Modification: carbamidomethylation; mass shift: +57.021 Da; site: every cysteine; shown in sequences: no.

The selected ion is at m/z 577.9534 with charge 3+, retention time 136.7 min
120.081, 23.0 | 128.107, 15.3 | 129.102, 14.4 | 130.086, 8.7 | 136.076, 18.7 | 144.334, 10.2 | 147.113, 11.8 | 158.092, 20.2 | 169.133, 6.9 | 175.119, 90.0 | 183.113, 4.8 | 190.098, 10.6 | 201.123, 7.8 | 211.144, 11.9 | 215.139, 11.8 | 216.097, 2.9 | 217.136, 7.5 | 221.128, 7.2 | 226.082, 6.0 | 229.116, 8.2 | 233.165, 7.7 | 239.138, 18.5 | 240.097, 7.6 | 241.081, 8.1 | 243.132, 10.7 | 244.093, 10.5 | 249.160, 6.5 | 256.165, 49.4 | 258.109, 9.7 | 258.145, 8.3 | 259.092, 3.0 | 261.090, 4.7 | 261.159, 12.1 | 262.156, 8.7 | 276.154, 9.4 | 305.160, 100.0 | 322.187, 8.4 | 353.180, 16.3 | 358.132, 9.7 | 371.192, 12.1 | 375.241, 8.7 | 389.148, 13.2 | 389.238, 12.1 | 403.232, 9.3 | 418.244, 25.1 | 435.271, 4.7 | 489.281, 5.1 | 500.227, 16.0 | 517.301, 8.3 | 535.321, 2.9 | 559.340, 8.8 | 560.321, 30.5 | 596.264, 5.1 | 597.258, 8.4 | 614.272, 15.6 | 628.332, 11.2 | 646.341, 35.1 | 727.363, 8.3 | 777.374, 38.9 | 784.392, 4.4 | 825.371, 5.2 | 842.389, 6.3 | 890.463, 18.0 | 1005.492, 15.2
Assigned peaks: 147.113 -> y1 +K | 276.154 -> y2 +E | 389.238 -> y3 +L | 517.301 -> y4 +Q | 646.341 -> y5 +E | 777.374 -> y6 +M | 890.463 -> y7 +L | 1005.492 -> y8 +D | 371.192 -> b3 +[Acetyl]-LTN | 500.227 -> b4 +E | 614.272 -> b5 +N | 727.363 -> b6 +L | 842.389 -> b7 +D | 129.102 -> y1-H2O | 130.086 -> y1-NH3 | 258.145 -> y2-H2O | 628.332 -> y5-H2O | 239.138 -> b2-H2O | 353.180 -> b3-H2O | 596.264 -> b5-H2O | 597.258 -> b5-NH3 | 825.371 -> b7-NH3 | 128.107 -> a1 | 389.148 -> MEQ internal
Rank 1: [Acetyl]-LTNENLDLMEQLEK - fairly confident
Modifications: acetylation on the N-terminus; Chemical formula: C73H122N18O28S; Share of listed intensity explained: 35%; Backbone bonds with an ion: 11 of 13; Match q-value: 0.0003

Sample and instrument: Sample: Mus musculus. The sample: material: whole brain lysate immunoprecipitate; treatment: control IgG IP; extract: gel plug in-gel tryptic digest. The sample was digested using trypsin. The instrument was Q Exactive Plus, and the fragmentation method was HCD.